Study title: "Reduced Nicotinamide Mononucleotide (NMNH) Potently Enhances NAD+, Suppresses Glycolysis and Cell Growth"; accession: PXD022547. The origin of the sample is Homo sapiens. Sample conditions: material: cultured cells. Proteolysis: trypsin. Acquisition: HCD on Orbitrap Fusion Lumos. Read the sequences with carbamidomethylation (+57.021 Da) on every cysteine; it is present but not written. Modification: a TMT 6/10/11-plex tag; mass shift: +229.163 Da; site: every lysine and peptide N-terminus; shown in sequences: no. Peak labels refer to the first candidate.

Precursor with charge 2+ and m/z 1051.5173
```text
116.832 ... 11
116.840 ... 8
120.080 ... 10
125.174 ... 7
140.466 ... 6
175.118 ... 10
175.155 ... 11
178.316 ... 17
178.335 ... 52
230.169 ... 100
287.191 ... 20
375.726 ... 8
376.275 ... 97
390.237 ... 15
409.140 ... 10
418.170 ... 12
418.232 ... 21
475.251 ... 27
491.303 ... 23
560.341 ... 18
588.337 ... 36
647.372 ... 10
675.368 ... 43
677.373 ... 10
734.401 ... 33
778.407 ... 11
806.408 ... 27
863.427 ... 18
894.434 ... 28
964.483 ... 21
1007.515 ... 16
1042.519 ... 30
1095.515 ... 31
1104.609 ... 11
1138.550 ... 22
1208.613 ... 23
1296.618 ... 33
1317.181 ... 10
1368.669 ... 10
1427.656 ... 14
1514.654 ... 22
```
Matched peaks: 376.275 y1, 491.303 y2, 677.373 y3, 734.401 y4, 894.434 y5, 1007.515 y6, 1138.550 y7, 1296.618 y9, 1427.656 y10, 287.191 b1, 418.232 b2, 475.251 b3, 588.337 b4, 675.368 b5, 806.408 b6, 863.427 b7, 964.483 b8, 1095.515 b9, 1208.613 b10, 390.237 a2, 560.341 a4, 647.372 a5, 1042.519 p-H2O 2+, 230.169 intact tag
What it could be:
  GMGLSMGTMICGWDK: very high
Modifications: only the fixed ones | Molecular formula: C84[13C]8H150N20[15N]2O25S4 | Calculated monoisotopic mass: 2101.0234 Da | Precursor mass error: -1.6 ppm | Matched intensity: 76% | Bond coverage: 14 of 14 | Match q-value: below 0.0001